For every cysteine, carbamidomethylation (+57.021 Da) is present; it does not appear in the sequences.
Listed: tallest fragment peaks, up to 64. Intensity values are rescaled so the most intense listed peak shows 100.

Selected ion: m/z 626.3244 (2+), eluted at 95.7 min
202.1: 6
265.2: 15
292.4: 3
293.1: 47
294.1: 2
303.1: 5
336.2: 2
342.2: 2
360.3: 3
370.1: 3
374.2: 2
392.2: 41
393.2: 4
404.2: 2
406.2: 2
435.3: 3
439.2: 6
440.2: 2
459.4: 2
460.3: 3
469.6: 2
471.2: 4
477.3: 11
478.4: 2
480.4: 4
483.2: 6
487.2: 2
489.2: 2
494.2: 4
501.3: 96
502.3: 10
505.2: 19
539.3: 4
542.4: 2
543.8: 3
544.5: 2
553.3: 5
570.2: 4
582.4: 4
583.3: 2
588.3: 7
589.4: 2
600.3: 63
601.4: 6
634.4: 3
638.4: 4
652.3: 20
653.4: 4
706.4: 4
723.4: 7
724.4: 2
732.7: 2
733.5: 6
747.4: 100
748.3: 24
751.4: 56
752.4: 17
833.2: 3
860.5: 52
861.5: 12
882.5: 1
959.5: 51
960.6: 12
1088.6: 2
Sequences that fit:
#1 YEVLFVPTHF: 0.99
Mass error: +0.5 ppm | Explained intensity: 88% | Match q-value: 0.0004 | Protein match: Thioredoxin domain-containing protein (mhp009, Q602E1) | Taxon: Mesomycoplasma hyopneumoniae | Peptide ends: one end was not made by the enzyme
Interpreted peaks: y2 +HF at 303.1, y3 +T at 404.2, y4 +P at 501.3, y5 +V at 600.3, y6 +F at 747.4, y7 +L at 860.5, y8 +V at 959.5, y8++ at 480.4, b2 +YE at 293.1, b3 +V at 392.2, b4 +L at 505.2, b5 +F at 652.3, b6 +V at 751.4, y4-H2O at 483.2, y5-H2O at 582.4, b3-H2O at 374.2, b4-H2O at 487.2, b5-H2O at 634.4, b6-H2O at 733.5, a2 at 265.2, a4 at 477.3, a6 at 723.4, b3 M+1 at 393.2, y4 M+1 at 502.3, y5-H2O M+1 at 583.3, y5 M+1 at 601.4, b5 M+1 at 653.4, y6 M+1 at 748.3, b6 M+1 at 752.4, y7 M+1 at 861.5, y8 M+1 at 960.6

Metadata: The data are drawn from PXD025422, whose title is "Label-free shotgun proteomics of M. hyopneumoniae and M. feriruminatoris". Organisms in this study: Mesomycoplasma hyopneumoniae 232 and Mycoplasma feriruminatoris. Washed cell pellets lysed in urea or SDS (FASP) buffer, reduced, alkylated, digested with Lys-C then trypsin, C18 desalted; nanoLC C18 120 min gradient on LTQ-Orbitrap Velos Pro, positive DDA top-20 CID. The sample: strain: 232; material: cells; medium: Hayflick medium without glucose with 0.5% sodium pyruvate; time: 48 h growth. The digesting enzyme was trypsin. Fragmentation: CID; instrument: LTQ Orbitrap Velos. Low-resolution MS/MS; allow 0.5 m/z on fragment masses.